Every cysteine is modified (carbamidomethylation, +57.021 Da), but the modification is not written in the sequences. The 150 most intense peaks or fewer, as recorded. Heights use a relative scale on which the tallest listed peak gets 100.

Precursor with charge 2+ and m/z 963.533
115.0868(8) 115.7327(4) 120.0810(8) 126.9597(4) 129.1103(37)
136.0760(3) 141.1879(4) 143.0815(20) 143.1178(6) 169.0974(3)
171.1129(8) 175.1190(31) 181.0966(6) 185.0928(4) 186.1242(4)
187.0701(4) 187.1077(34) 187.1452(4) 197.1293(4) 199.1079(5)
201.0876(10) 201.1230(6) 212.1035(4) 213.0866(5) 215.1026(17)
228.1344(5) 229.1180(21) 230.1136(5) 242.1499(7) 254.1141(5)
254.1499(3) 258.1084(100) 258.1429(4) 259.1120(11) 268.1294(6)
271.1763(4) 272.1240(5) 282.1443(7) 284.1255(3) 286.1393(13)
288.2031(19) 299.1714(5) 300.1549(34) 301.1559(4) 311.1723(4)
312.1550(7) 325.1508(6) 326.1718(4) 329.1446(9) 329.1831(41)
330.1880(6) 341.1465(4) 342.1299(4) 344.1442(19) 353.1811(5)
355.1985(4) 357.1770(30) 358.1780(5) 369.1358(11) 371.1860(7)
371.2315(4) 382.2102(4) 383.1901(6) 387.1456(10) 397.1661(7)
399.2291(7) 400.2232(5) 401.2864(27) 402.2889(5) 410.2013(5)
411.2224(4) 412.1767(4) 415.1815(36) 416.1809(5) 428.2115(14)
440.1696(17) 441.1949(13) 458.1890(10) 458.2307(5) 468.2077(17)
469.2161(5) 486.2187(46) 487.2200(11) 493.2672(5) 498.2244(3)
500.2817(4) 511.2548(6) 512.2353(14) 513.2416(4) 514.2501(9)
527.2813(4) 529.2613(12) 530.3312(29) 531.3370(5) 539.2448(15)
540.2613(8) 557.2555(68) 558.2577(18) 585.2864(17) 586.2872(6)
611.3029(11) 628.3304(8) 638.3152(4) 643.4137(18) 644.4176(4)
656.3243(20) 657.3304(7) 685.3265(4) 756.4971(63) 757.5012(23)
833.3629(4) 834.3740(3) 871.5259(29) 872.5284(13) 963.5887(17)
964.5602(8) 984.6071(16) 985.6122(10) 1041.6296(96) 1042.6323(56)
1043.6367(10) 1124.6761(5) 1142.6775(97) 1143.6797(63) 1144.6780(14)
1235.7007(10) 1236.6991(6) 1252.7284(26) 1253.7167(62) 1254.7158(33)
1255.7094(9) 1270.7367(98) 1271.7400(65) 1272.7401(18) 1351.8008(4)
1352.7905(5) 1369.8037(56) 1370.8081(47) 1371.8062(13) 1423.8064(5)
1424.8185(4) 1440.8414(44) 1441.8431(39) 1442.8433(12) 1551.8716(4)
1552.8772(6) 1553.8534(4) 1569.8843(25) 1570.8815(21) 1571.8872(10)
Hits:
  AADVEAVQTGLDLLEILR (high, 99%)
PTMs: none; Molecular formula: C84H144N22O29; Calculated monoisotopic mass: 1925.0470 Da; Bond coverage: 16 of 17; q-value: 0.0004; Source protein: 2',3'-cyclic-nucleotide 3'-phosphodiesterase (CNP, P09543); Protein's organism: Homo sapiens; Residues whose order the peaks leave open: none
Identified fragments:
175.1190 y1
288.2031 y2
401.2864 y3
530.3312 y4
643.4137 y5
756.4971 y6
871.5259 y7
984.6071 y8
1041.6296 y9
1142.6775 y10
1270.7367 y11
1369.8037 y12
1440.8414 y13
1569.8843 y14
143.0815 b2
258.1084 b3
357.1770 b4
486.2187 b5
557.2555 b6
656.3243 b7
271.1763 y2-NH3
1124.6761 y10-H2O
1252.7284 y11-H2O
1253.7167 y11-NH3
1351.8008 y12-H2O
1423.8064 y13-NH3
1551.8716 y14-H2O
468.2077 b5-H2O
539.2448 b6-H2O
638.3152 b7-H2O
115.0868 a2
230.1136 a3
329.1831 a4
529.2613 a6
628.3304 a7
143.1178 internal-AV-CO
171.1129 internal-AV
187.0701 internal-AD
187.1077 internal-DV-CO
201.0876 internal-EA
201.1230 internal-VE-CO
215.1026 internal-DV
228.1344 internal-VQ
229.1180 internal-VE
282.1443 internal-VEA-H2O
286.1393 internal-ADV
299.1714 internal-AVQ
300.1549 internal-VEA
344.1442 internal-DVE
415.1815 internal-ADVE
428.2115 internal-EAVQ
259.1120 b3 M+1
301.1559 internal-VEA M+1
330.1880 a4 M+1
358.1780 b4 M+1
402.2889 y3 M+1
416.1809 internal-ADVE M+1
487.2200 b5 M+1
531.3370 y4 M+1
558.2577 b6 M+1
644.4176 y5 M+1
657.3304 b7 M+1
757.5012 y6 M+1
872.5284 y7 M+1
985.6122 y8 M+1
1042.6323 y9 M+1
1043.6367 y9 M+2
1143.6797 y10 M+1
1144.6780 y10 M+2
1254.7158 y11-NH3 M+1
1255.7094 y11-NH3 M+2
1271.7400 y11 M+1
1272.7401 y11 M+2
1370.8081 y12 M+1
1371.8062 y12 M+2
1424.8185 y13-NH3 M+1
1441.8431 y13 M+1
1442.8433 y13 M+2
1552.8772 y14-H2O M+1
1570.8815 y14 M+1
1571.8872 y14 M+2

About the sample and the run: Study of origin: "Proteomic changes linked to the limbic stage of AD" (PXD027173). The analysed material came from Homo sapiens. Conditions of this sample: material: brain tissue, entorhinal cortex; clinical group: Alzheimer's disease (Braak stage III-IV); extract: NAS-d3 chemical acetylation, unenriched peptides (global proteome and acetylome). The digesting enzyme was trypsin. The instrument was Q Exactive HF, and the fragmentation method was HCD.